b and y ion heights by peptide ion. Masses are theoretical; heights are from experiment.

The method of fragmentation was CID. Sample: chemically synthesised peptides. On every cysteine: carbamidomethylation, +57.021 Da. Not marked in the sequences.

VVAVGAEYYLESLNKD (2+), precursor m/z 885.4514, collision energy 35
262.140|4 [y2];
270.181|11 [b3];
369.250|13 [b4];
376.183|21 [y3];
426.271|8 [b5];
489.267|12 [y4];
497.308|10 [b6];
572.780|8 [y9^2];
576.299|100 [y5];
626.351|25 [b7];
672.820|1 [y11^2];
701.330|2 [y12^2];
705.341|48 [y6];
750.864|31 [y13^2];
786.383|51 [y14^2];
789.414|37 [b8];
818.425|70 [y7];
835.917|8 [y15^2];
952.477|41 [b9];
981.489|47 [y8];
1065.562|52 [b10];
1144.552|55 [y9];
1194.604|94 [b11];
1273.595|32 [y10];
1281.636|14 [b12];
1344.632|26 [y11];
1394.720|16 [b13];
1401.653|84 [y12];
1500.722|17 [y13];
1508.763|26 [b14];
1571.759|16 [y14]

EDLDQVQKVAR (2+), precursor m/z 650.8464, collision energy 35
245.077|3 [b2];
246.156|12 [y2];
345.224|16 [y3];
414.756|22 [y7^2];
472.270|16 [y8^2];
473.188|25 [b4];
528.812|100 [y9^2];
586.325|19 [y10^2];
601.378|41 [y5];
700.315|22 [b6];
828.373|25 [b7];
943.532|12 [y8];
1055.537|6 [b9];
1056.616|6 [y9];
1126.574|6 [b10]

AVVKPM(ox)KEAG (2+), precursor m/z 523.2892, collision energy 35
171.113|21 [b2];
270.181|14 [b3];
388.702|17 [y7^2];
398.276|3 [b4];
404.214|7 [y4];
438.236|72 [y8^2];
450.255|48 [b8^2];
485.773|86 [b9^2];
487.771|7 [y9^2];
495.329|7 [b5];
642.364|7 [b6];
648.302|100 [y6];
770.459|21 [b7];
776.397|31 [y7];
875.466|34 [y8];
899.502|7 [b8]

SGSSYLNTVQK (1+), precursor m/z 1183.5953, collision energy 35
374.240|8 [y3];
475.287|53 [y4];
482.188|12 [b5];
589.330|100 [y5];
595.272|31 [b6];
702.414|73 [y6];
709.315|20 [b7];
810.363|41 [b8];
865.478|53 [y7];
909.431|44 [b9];
952.510|36 [y8];
1037.490|32 [b10];
1039.542|34 [y9];
1096.563|8 [y10]

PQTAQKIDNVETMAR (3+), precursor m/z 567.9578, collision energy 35
175.119|2 [y1];
226.119|16 [b2];
246.156|2 [y2];
327.166|7 [b3];
377.197|8 [y3];
384.224|5 [b7^2];
398.203|3 [b4];
410.703|1 [y7^2];
441.738|16 [b8^2];
468.216|2 [y8^2];
478.244|31 [y4];
498.759|3 [b9^2];
524.758|1 [y9^2];
526.262|15 [b5];
548.293|9 [b10^2];
588.806|6 [y10^2];
607.287|72 [y5];
612.815|6 [b11^2];
652.835|3 [y11^2];
654.357|8 [b6];
663.338|2 [b12^2];
688.354|30 [y12^2];
706.355|15 [y6];
738.877|100 [y13^2];
767.441|1 [b7];
802.907|12 [y14^2];
820.398|22 [y7];
882.468|3 [b8];
935.425|21 [y8];
1048.509|7 [y9];
1176.604|2 [y10]